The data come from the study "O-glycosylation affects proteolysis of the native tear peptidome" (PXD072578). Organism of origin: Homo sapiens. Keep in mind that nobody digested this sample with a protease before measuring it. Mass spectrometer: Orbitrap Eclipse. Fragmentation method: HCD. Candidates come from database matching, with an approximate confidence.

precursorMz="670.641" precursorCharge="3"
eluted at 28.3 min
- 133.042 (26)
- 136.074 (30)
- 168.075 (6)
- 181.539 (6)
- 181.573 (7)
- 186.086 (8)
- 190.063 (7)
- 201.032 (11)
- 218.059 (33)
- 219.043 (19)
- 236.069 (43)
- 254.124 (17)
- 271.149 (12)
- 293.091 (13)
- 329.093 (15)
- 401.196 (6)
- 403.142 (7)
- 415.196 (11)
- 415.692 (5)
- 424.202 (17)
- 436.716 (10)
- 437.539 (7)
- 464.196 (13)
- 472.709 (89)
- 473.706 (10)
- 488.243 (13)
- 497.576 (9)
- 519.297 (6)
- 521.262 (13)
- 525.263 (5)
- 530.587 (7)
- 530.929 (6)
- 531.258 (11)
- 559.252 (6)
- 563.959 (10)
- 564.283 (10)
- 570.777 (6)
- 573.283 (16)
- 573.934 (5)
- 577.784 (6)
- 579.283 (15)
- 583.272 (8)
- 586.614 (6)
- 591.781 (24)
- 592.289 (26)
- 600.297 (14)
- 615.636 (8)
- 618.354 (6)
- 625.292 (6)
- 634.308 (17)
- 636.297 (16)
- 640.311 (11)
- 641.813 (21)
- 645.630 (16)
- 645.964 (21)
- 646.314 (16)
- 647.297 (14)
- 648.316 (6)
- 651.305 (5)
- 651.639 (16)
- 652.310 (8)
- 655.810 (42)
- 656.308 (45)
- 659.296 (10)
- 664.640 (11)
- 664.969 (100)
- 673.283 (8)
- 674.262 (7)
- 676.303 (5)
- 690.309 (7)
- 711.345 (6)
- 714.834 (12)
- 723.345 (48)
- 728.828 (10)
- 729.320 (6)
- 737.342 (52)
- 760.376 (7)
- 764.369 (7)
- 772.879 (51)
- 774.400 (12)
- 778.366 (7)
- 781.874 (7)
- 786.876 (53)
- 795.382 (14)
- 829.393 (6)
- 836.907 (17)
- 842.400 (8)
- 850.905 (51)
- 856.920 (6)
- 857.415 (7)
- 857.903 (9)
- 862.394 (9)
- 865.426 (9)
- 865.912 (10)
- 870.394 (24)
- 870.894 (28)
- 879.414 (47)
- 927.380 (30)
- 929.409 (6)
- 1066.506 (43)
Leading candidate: NRC(cam)QNRDVRQYVQGC(cam)G
Estimated confidence: confident, 99%
PTMs: carbamidomethylation on C3 and carbamidomethylation on C15
Formula: C78H128N32O27S2
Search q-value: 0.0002
Source protein: Lysozyme C (LYZ, P61626)
Precursor neutral mass: 2008.901 Da
Residues the ladder does not order: N1-R2, C3-N5, V8-R9, Q10-V12, C15-G16
Ion assignments:
immonium C(cam): 133.042
immonium Y: 136.074
int QG: 186.086
y2-H2O: 218.059
y2: 236.069
b2-NH3: 254.124
b2: 271.149
y3: 293.091
y4-H2O: 403.142
b6++: 415.196
b7-NH3++: 464.196
b7++: 472.709
b9-NH3++: 591.781
b9++: 600.297
b10-NH3++: 655.810
b10-NH3++ isotope: 656.308
p-H2O+++: 664.640
p-NH3+++: 664.969
b5: 673.283
b11-NH3++: 737.342
y13-NH3++: 781.874
b12-NH3++: 786.876
b12++: 795.382
b6: 829.393
b13-NH3++: 850.905
y14++: 870.394
y14++ isotope: 870.894
b14-NH3++: 879.414
b7-NH3: 927.380
y9: 1066.506